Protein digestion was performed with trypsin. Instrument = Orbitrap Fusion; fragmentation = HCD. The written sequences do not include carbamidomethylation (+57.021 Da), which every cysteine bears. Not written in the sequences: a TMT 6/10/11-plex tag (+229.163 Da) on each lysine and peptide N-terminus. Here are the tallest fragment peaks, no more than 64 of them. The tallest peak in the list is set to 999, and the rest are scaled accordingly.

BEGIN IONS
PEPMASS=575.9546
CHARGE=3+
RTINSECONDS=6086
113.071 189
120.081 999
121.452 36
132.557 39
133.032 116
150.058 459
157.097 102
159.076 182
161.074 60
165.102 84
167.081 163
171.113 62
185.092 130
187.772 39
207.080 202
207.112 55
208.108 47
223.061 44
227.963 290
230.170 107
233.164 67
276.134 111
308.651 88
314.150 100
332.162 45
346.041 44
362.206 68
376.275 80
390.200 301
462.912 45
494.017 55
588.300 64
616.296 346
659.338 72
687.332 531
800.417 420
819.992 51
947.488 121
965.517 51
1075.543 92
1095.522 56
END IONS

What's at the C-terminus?
Methionine, written M.

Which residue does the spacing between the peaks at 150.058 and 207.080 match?
The gap equals 57.022 and corresponds to glycine (G), which has a residue mass of 57.021.

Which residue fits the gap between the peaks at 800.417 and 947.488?
A residue mass of 147.068, that of phenylalanine (F), matches the observed gap of 147.071.

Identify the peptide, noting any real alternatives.
CPEALFQPSFLGM (firm)

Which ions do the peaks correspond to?
y1 +M 150.058, y2 +G 207.080, b1 +C 390.200, b3 +PE 616.296, b4 +A 687.332, b5 +L 800.417, b6 +F 947.488, b7 +Q 1075.543, a1 362.206, a3 588.300, a4 659.338, internal-PS-CO 157.097, internal-PS-H2O 167.081, internal-LG 171.113, internal-PS 185.092, internal-FQ 276.134, internal-PSF-H2O 314.150, internal-PSF 332.162, immonium F 120.081, tag ion 230.170

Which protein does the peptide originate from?
Actin-5C (Act5C, P10987), residues 258 to 270; the same sequence is also encoded elsewhere (other genes: 1).

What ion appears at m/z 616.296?
For m/z 616.296, the assignment is b3: the first 3 residues (CPE), charge 1+.

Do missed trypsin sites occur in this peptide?
None present.